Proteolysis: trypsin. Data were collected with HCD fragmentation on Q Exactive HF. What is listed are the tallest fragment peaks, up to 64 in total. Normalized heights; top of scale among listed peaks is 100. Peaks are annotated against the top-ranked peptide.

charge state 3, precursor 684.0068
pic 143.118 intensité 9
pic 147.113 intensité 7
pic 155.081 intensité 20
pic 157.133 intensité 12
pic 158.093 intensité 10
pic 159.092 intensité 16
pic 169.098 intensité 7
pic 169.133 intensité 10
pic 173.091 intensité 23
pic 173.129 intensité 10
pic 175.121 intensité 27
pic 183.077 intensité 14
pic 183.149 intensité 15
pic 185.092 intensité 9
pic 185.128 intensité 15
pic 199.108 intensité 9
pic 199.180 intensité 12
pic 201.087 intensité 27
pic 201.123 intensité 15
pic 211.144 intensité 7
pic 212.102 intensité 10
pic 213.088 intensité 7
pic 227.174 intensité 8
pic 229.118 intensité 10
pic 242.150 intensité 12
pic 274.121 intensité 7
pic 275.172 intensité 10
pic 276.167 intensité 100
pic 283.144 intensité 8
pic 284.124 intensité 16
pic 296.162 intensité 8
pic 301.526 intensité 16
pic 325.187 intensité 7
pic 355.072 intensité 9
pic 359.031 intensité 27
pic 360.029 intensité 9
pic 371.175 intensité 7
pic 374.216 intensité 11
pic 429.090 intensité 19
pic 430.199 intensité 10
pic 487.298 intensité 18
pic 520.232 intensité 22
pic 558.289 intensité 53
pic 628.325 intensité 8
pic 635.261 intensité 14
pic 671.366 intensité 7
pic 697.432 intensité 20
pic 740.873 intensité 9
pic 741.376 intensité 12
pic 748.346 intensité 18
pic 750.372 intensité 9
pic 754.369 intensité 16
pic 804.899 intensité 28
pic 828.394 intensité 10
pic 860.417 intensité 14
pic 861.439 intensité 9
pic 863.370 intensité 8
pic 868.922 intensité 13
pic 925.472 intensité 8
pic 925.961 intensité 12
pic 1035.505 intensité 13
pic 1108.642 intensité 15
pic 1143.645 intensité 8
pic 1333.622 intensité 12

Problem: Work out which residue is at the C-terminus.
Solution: Arginine, symbol R.

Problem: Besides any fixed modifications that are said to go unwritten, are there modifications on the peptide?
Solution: No modification to report.

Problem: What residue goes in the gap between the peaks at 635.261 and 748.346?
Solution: Gap: 113.085 | Match: leucine or isoleucine (L/I) | Residue mass: 113.084

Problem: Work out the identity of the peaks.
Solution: 276.167 = y2; 804.899 = y13²⁺; 175.121 = y1; 201.087 = b2; 173.091 = a2; 520.232 = y4; 748.346 = y6; 754.369 = y12²⁺; 183.077 = b2-H2O; 635.261 = y5; 860.417 = y14-NH3²⁺; 868.922 = y14²⁺; 158.093 = y1-NH3; 925.472 = y15²⁺; 296.162 = b3-H2O; 863.370 = y7

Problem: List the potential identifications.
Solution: EALQTFLRDLDLDEDTR - 0.99

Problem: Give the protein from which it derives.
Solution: Histidine--tRNA ligase (hisS, A0ABY6I290), residues 179 to 195.

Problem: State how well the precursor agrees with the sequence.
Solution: Theoretical m/z 684.0078; mass error -1.4 ppm.